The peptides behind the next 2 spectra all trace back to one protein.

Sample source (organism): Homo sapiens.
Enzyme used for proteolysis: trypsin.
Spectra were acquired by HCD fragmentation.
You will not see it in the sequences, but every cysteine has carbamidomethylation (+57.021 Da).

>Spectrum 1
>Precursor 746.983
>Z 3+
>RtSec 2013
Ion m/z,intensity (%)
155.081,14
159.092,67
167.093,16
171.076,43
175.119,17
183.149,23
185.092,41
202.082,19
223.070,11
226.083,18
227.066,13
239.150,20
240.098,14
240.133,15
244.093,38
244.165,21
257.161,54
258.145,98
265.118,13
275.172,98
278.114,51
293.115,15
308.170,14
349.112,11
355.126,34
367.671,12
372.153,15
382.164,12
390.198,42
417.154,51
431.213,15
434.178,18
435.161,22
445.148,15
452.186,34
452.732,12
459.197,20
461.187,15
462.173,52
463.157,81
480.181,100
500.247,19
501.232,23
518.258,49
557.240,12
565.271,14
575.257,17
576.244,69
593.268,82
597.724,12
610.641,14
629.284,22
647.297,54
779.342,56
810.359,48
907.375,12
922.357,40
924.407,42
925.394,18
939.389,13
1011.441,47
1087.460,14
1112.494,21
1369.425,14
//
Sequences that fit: {"(+42.01)-QDGHLWCSTTSNYEQDQK": "99%"}
Ions assigned:
159.092,immonium W
171.076,b1
202.082,int SN
244.093,int QD
257.161,y2-H2O
258.145,y2-NH3
265.118,int YE-CO
275.172,y2
278.114,int NY
293.115,int YE
308.170,int GHL
372.153,int QDQ
390.198,y3
452.186,a4
461.187,b7-H2O²⁺
462.173,b4-H2O
463.157,b4-NH3
480.181,b4
500.247,y4-H2O
501.232,y4-NH3
518.258,y4
565.271,a5
575.257,b5-H2O
576.244,b5-NH3
593.268,b5
629.284,y5-H2O
647.297,y5
779.342,b6
810.359,y6
907.375,y7-NH3
922.357,b7-NH3
924.407,y7
925.394,b15²⁺
939.389,b7
1011.441,y8
1112.494,y9

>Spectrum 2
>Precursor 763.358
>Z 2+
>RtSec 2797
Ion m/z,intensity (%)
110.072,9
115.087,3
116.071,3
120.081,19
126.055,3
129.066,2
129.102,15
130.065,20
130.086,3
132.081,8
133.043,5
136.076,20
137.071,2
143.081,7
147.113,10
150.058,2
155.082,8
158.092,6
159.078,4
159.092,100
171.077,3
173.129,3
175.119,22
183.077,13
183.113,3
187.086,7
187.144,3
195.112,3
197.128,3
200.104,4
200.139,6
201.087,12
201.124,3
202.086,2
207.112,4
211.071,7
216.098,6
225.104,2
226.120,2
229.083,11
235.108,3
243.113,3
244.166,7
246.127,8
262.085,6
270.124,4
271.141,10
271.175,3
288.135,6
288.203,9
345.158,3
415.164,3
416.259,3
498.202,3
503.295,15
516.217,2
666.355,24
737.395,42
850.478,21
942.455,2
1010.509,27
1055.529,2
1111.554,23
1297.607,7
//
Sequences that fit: {"(+42.01)-GEWTCIAYSQLR": "99%"}
Ions assigned:
133.043,immonium C(cam)
136.076,immonium Y
158.092,y1-NH3
159.092,immonium W
175.119,y1
201.087,a2
207.112,int AY-CO
211.071,b2-H2O
216.098,int SQ
229.083,b2
235.108,int AY
262.085,int TC
270.124,int WT-H2O
271.175,y2-NH3
288.135,int WT
288.203,y2
345.158,int CIA
415.164,b3
416.259,y3
498.202,b4-H2O
503.295,y4
516.217,b4
666.355,y5
737.395,y6
850.478,y7
1010.509,y8
1111.554,y9

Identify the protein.
Fibronectin (FN1, P02751).